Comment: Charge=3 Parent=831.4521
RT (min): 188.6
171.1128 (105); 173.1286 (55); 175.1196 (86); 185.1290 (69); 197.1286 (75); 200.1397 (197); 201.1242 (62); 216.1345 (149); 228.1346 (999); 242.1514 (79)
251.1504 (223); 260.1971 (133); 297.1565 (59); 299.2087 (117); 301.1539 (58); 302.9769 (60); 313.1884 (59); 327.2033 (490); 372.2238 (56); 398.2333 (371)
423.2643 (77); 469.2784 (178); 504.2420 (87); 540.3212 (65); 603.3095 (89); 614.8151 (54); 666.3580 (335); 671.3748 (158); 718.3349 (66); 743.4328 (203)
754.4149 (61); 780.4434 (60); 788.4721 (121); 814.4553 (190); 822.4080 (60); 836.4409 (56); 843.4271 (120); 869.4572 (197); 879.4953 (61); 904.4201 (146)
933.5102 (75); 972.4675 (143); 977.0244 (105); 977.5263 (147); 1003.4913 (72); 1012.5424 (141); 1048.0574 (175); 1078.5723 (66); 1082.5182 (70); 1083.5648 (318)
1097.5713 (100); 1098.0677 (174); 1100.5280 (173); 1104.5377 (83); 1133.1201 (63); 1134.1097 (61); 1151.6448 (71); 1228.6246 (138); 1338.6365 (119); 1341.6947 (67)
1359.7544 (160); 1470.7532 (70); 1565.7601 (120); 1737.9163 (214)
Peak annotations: 260.20 (y2 +IK); 423.26 (y3 +Y); 671.37 (y5 +TF); 843.43 (y7 +GD); 972.47 (y8 +E); 1100.53 (y9 +Q); 1228.62 (y10 +K); 614.82 (y10++); 1341.69 (y11 +I); 1470.75 (y12 +E); 1737.92 (y15 +PAV); 869.46 (y15++); 933.51 (y16++ +K); 977.02 (y17++ +S); 1012.54 (y18++ +A); 1048.06 (y19++ +A); 1083.56 (y20++ +A); 1133.12 (y21++ +V); 228.13 (b2 +(carb)-IA); 327.20 (b3 +V); 469.28 (b5 +AA); 540.32 (b6 +A); 1151.64 (b12); 1082.52 (y9-H2O); 200.14 (a2); 299.21 (a3); 171.11 (AV internal); 216.13 (SK internal); 242.15 (AVA internal); 301.15 (AAAS internal); 313.19 (SKP internal); 977.53 (y17++ M+1)
Ranked matches:
  (carb)-IAVAAASKPAVEIKQEGDTFYIK | 0.99
Formula: C113H182N28O35; Theoretical neutral mass: 2491.3322 Da; Mass error: +0.9 ppm; Precursor neutral mass: 2491.334 Da

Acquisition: Sample origin: Homo sapiens. Experimental condition: material: high-grade serous ovarian tumour tissue; clinical group: high-grade serous ovarian cancer. The digest was prepared with trypsin. The spectra were recorded with HCD fragmentation.